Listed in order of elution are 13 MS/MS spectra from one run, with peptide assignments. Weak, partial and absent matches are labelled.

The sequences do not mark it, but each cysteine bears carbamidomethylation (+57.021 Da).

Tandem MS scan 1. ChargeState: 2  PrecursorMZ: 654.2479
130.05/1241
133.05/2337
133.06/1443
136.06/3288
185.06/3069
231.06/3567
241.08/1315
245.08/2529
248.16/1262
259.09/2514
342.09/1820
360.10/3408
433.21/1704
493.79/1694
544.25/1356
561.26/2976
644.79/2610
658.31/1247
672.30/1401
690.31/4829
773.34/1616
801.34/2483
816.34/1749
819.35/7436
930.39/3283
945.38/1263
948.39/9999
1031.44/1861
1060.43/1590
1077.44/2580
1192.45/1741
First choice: EEDDEEEEQR
Certainty: fairly high, 90%
Fragment annotation:
130.05/1241 ?
133.05/2337 ?
133.06/1443 ?
136.06/3288 ?
185.06/3069 ?
231.06/3567 ?
241.08/1315 b2-H2O
245.08/2529 ?
248.16/1262 ?
259.09/2514 b2
342.09/1820 int(EDD-H2O)
360.10/3408 int(EDD)
433.21/1704 ?
493.79/1694 ?
544.25/1356 y4-NH3
561.26/2976 y4
644.79/2610 ?
658.31/1247 ?
672.30/1401 y5-H2O
690.31/4829 y5
773.34/1616 ?
801.34/2483 y6-H2O
816.34/1749 ?
819.35/7436 y6
930.39/3283 ?
945.38/1263 ?
948.39/9999 ?
1031.44/1861 ?
1060.43/1590 ?
1077.44/2580 ?
1192.45/1741 ?

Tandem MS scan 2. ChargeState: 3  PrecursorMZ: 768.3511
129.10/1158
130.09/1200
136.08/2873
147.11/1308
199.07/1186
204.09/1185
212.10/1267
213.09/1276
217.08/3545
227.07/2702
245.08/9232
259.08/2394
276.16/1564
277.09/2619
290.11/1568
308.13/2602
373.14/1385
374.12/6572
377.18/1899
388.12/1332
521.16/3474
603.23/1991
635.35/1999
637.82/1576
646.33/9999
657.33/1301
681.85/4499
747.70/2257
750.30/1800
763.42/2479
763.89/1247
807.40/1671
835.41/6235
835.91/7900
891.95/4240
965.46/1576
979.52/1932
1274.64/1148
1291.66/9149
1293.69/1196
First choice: DEEM[+15.9949]LGSYAPNTTDKPVYEK
Certainty: high, 99%
Fragment annotation:
129.10/1158 y1-H2O
130.09/1200 y1-NH3
136.08/2873 Y immonium
147.11/1308 y1
199.07/1186 ?
204.09/1185 ?
212.10/1267 int(PN)
213.09/1276 ?
217.08/3545 a2
227.07/2702 b2-H2O
245.08/9232 b2
259.08/2394 int(EM[+15.9949]-H2O)
276.16/1564 y2
277.09/2619 int(EM[+15.9949])
290.11/1568 int(GSY-H2O)
308.13/2602 int(GSY)
373.14/1385 ?
374.12/6572 b3
377.18/1899 ?
388.12/1332 ?
521.16/3474 b4
603.23/1991 ?
635.35/1999 y5
637.82/1576 y11-NH3²⁺
646.33/9999 y11²⁺
657.33/1301 ?
681.85/4499 y12²⁺
747.70/2257 ?
750.30/1800 ?
763.42/2479 ?
763.89/1247 ?
807.40/1671 ?
835.41/6235 y15²⁺
835.91/7900 y15²⁺ isotope
891.95/4240 y16²⁺
965.46/1576 y17²⁺
979.52/1932 y8
1274.64/1148 y11-NH3
1291.66/9149 y11
1293.69/1196 ?

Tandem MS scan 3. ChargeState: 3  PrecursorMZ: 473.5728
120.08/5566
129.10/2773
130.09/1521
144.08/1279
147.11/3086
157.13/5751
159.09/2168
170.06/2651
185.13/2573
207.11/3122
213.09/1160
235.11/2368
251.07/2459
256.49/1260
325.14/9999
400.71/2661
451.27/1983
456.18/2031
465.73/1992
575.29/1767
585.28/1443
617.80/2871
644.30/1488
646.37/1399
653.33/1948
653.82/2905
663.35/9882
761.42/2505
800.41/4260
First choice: IASFEAHPDYIR
Certainty: fairly high, 90%
Fragment annotation:
120.08/5566 F immonium
129.10/2773 ?
130.09/1521 ?
144.08/1279 ?
147.11/3086 ?
157.13/5751 a2
159.09/2168 ?
170.06/2651 ?
185.13/2573 b2
207.11/3122 int(SF-CO)
213.09/1160 int(PD)
235.11/2368 int(SF)
251.07/2459 ?
256.49/1260 ?
325.14/9999 ?
400.71/2661 y6²⁺
451.27/1983 y3
456.18/2031 ?
465.73/1992 ?
575.29/1767 ?
585.28/1443 ?
617.80/2871 y10²⁺
644.30/1488 ?
646.37/1399 ?
653.33/1948 y11²⁺
653.82/2905 ?
663.35/9882 y5
761.42/2505 ?
800.41/4260 y6

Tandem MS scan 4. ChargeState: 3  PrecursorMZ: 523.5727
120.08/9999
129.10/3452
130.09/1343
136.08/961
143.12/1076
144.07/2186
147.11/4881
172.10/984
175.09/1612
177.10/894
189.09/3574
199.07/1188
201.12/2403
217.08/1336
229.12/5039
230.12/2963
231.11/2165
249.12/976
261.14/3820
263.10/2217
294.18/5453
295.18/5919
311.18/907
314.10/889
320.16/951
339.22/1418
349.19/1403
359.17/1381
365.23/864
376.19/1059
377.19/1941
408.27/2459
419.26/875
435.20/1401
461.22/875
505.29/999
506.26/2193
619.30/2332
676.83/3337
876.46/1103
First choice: DTDSEEEIREAFK
Certainty: fairly high, 85%
Fragment annotation:
120.08/9999 F immonium
129.10/3452 y1-H2O
130.09/1343 y1-NH3
136.08/961 ?
143.12/1076 ?
144.07/2186 ?
147.11/4881 y1
172.10/984 ?
175.09/1612 ?
177.10/894 ?
189.09/3574 a2
199.07/1188 b2-H2O
201.12/2403 ?
217.08/1336 b2
229.12/5039 ?
230.12/2963 ?
231.11/2165 ?
249.12/976 ?
261.14/3820 ?
263.10/2217 ?
294.18/5453 y2
295.18/5919 ?
311.18/907 ?
314.10/889 b3-H2O
320.16/951 ?
339.22/1418 ?
349.19/1403 ?
359.17/1381 ?
365.23/864 ?
376.19/1059 ?
377.19/1941 ?
408.27/2459 ?
419.26/875 ?
435.20/1401 ?
461.22/875 ?
505.29/999 ?
506.26/2193 ?
619.30/2332 y10²⁺
676.83/3337 y11²⁺
876.46/1103 ?

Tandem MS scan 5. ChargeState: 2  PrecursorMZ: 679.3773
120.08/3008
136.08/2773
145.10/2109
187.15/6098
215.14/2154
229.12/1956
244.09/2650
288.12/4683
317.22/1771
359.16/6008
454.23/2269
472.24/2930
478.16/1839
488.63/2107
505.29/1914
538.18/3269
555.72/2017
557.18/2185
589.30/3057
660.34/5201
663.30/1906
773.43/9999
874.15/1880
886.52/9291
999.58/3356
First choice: TADAIIIATGANAR
Certainty: fairly high, 90%
Fragment annotation:
120.08/3008 ?
136.08/2773 ?
145.10/2109 a2
187.15/6098 ?
215.14/2154 ?
229.12/1956 ?
244.09/2650 ?
288.12/4683 b3
317.22/1771 ?
359.16/6008 b4
454.23/2269 b5-H2O
472.24/2930 b5
478.16/1839 ?
488.63/2107 ?
505.29/1914 ?
538.18/3269 ?
555.72/2017 ?
557.18/2185 ?
589.30/3057 y6
660.34/5201 y7
663.30/1906 ?
773.43/9999 y8
874.15/1880 ?
886.52/9291 y9
999.58/3356 y10

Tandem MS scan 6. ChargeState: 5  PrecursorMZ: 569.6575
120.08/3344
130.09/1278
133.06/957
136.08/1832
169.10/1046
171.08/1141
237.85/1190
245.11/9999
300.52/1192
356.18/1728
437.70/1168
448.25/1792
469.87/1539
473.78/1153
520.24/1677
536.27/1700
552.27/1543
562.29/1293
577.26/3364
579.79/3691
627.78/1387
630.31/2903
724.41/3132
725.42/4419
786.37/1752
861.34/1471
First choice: AFHVHQFGDNTNGCTSAGPHFNPFGK
Certainty: fairly high, 90%
Fragment annotation:
120.08/3344 F immonium
130.09/1278 y1-NH3
133.06/957 ?
136.08/1832 ?
169.10/1046 ?
171.08/1141 ?
237.85/1190 ?
245.11/9999 ?
300.52/1192 ?
356.18/1728 b3
437.70/1168 ?
448.25/1792 y4
469.87/1539 ?
473.78/1153 ?
520.24/1677 b9²⁺
536.27/1700 y10²⁺
552.27/1543 ?
562.29/1293 ?
577.26/3364 b10²⁺
579.79/3691 y11²⁺
627.78/1387 b11²⁺
630.31/2903 y12²⁺
724.41/3132 ?
725.42/4419 ?
786.37/1752 ?
861.34/1471 ?

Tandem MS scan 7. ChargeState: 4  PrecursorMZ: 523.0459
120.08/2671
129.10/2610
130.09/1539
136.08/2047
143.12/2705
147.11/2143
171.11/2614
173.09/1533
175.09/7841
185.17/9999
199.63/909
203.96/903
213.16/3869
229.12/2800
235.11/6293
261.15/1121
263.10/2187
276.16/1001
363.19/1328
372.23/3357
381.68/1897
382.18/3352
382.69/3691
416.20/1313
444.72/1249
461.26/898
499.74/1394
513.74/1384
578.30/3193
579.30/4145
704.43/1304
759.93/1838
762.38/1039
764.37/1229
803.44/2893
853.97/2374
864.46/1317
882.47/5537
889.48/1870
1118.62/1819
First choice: VIVATSSSLLHVPHTLASEK
Certainty: fairly high, 90%
Fragment annotation:
120.08/2671 ?
129.10/2610 y1-H2O
130.09/1539 y1-NH3
136.08/2047 ?
143.12/2705 ?
147.11/2143 y1
171.11/2614 ?
173.09/1533 y3-H2O²⁺
175.09/7841 ?
185.17/9999 a2
199.63/909 ?
203.96/903 ?
213.16/3869 b2
229.12/2800 ?
235.11/6293 ?
261.15/1121 ?
263.10/2187 ?
276.16/1001 y2
363.19/1328 y3
372.23/3357 ?
381.68/1897 ?
382.18/3352 ?
382.69/3691 ?
416.20/1313 ?
444.72/1249 ?
461.26/898 ?
499.74/1394 ?
513.74/1384 ?
578.30/3193 ?
579.30/4145 ?
704.43/1304 ?
759.93/1838 y14²⁺
762.38/1039 ?
764.37/1229 ?
803.44/2893 y15²⁺
853.97/2374 y16²⁺
864.46/1317 y8-H2O
882.47/5537 y8
889.48/1870 y17²⁺
1118.62/1819 ?

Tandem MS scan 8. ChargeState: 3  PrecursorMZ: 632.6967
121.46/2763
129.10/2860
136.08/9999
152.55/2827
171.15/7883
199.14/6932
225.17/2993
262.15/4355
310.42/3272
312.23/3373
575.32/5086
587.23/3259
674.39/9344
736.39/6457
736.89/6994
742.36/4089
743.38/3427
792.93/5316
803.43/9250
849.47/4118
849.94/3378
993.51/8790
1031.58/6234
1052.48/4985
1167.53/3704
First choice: VVIIGSGPAAHTAAIYLSR
Certainty: fairly high, 90%
Fragment annotation:
121.46/2763 ?
129.10/2860 ?
136.08/9999 Y immonium
152.55/2827 ?
171.15/7883 a2
199.14/6932 b2
225.17/2993 ?
262.15/4355 y2
310.42/3272 ?
312.23/3373 b3
575.32/5086 ?
587.23/3259 ?
674.39/9344 ?
736.39/6457 y15²⁺
736.89/6994 y15²⁺ isotope
742.36/4089 ?
743.38/3427 ?
792.93/5316 y16²⁺
803.43/9250 ?
849.47/4118 y17²⁺
849.94/3378 ?
993.51/8790 ?
1031.58/6234 ?
1052.48/4985 ?
1167.53/3704 ?

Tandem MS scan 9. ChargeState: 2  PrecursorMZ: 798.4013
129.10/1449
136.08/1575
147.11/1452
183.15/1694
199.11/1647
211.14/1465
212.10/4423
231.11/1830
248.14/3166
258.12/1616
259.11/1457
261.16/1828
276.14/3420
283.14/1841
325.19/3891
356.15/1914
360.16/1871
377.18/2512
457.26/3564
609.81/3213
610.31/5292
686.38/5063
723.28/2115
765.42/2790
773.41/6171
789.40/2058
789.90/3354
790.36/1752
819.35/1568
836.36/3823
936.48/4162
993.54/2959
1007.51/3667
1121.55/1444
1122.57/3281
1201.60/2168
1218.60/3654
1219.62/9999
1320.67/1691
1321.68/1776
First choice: QFTPEEVSSMVLTK
Certainty: fairly high, 90%
Fragment annotation:
129.10/1449 y1-H2O
136.08/1575 ?
147.11/1452 y1
183.15/1694 ?
199.11/1647 int(TP)
211.14/1465 ?
212.10/4423 ?
231.11/1830 ?
248.14/3166 a2
258.12/1616 b2-H2O
259.11/1457 b2-NH3
261.16/1828 ?
276.14/3420 b2
283.14/1841 ?
325.19/3891 ?
356.15/1914 int(PEE)
360.16/1871 b3-NH3
377.18/2512 b3
457.26/3564 ?
609.81/3213 ?
610.31/5292 y11²⁺
686.38/5063 ?
723.28/2115 ?
765.42/2790 y7
773.41/6171 ?
789.40/2058 prec-H2O²⁺
789.90/3354 prec-NH3²⁺
790.36/1752 ?
819.35/1568 ?
836.36/3823 ?
936.48/4162 ?
993.54/2959 ?
1007.51/3667 ?
1121.55/1444 ?
1122.57/3281 y10
1201.60/2168 y11-H2O
1218.60/3654 ?
1219.62/9999 y11
1320.67/1691 y12
1321.68/1776 y12 isotope

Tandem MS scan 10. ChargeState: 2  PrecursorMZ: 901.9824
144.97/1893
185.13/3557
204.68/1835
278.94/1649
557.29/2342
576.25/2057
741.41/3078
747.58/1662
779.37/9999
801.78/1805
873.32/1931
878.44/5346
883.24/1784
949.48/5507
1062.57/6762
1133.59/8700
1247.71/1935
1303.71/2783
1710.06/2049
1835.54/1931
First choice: ALVDTGIAIAVPEGTYGR
Certainty: fairly high, 90%
Fragment annotation:
144.97/1893 ?
185.13/3557 b2
204.68/1835 ?
278.94/1649 ?
557.29/2342 b6
576.25/2057 ?
741.41/3078 b8
747.58/1662 ?
779.37/9999 y7
801.78/1805 ?
873.32/1931 ?
878.44/5346 y8
883.24/1784 ?
949.48/5507 y9
1062.57/6762 y10
1133.59/8700 y11
1247.71/1935 ?
1303.71/2783 y13
1710.06/2049 ?
1835.54/1931 ?

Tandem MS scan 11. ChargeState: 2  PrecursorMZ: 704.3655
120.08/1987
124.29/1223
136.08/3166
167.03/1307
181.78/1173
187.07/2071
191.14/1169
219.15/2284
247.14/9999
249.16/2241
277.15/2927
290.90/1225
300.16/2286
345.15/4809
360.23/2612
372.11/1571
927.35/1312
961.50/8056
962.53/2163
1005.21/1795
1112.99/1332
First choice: EGLFPANYVELR
Certainty: medium, 65%
Fragment annotation:
120.08/1987 F immonium
124.29/1223 ?
136.08/3166 Y immonium
167.03/1307 ?
181.78/1173 ?
187.07/2071 b2
191.14/1169 ?
219.15/2284 ?
247.14/9999 ?
249.16/2241 ?
277.15/2927 ?
290.90/1225 ?
300.16/2286 b3
345.15/4809 ?
360.23/2612 ?
372.11/1571 ?
927.35/1312 ?
961.50/8056 y8
962.53/2163 ?
1005.21/1795 ?
1112.99/1332 ?

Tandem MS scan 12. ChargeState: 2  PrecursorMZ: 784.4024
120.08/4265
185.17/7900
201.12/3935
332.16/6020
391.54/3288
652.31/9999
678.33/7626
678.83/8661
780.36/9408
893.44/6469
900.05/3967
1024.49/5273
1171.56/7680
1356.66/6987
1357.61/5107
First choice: VIPSFMLQGGDFTR
Certainty: fairly high, 90%
Fragment annotation:
120.08/4265 F immonium
185.17/7900 a2
201.12/3935 ?
332.16/6020 int(PSF)
391.54/3288 ?
652.31/9999 y6
678.33/7626 y12²⁺
678.83/8661 y12²⁺ isotope
780.36/9408 y7
893.44/6469 y8
900.05/3967 ?
1024.49/5273 y9
1171.56/7680 y10
1356.66/6987 ?
1357.61/5107 ?

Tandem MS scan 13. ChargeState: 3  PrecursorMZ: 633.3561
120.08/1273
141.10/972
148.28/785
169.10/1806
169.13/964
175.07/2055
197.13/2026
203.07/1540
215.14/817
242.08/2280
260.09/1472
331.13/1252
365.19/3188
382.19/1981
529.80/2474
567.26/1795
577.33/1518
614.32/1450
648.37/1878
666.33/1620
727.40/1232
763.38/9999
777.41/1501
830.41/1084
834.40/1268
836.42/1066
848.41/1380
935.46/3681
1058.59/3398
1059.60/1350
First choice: ISAVQDIIPALEASTTLR
Certainty: fairly high, 90%
Fragment annotation:
120.08/1273 ?
141.10/972 ?
148.28/785 ?
169.10/1806 ?
169.13/964 ?
175.07/2055 ?
197.13/2026 ?
203.07/1540 ?
215.14/817 ?
242.08/2280 ?
260.09/1472 ?
331.13/1252 ?
365.19/3188 ?
382.19/1981 ?
529.80/2474 y10²⁺
567.26/1795 ?
577.33/1518 y5
614.32/1450 b6
648.37/1878 y6
666.33/1620 ?
727.40/1232 b7
763.38/9999 ?
777.41/1501 y7
830.41/1084 ?
834.40/1268 ?
836.42/1066 ?
848.41/1380 ?
935.46/3681 ?
1058.59/3398 y10
1059.60/1350 ?

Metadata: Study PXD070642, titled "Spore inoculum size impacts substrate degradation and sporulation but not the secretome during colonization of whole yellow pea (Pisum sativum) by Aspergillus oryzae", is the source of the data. The study covers Lathyrus oleraceus and Aspergillus oryzae RIB40. The study asks how spore inoculum size affects solid-state fermentation of whole yellow pea by Aspergillus oryzae, grown for 7 days. Aqueous extracts of colonized peas from different inoculum sizes were compared by secretome proteomics, alongside enzyme assays, colonization, biomass loss and sporulation. Conditions of this sample: material: aqueous extract of colonized pea; time: 7 days; medium: whole yellow pea (solid-state fermentation). The protease used was trypsin. Note that the instrument was Orbitrap Exploris 480.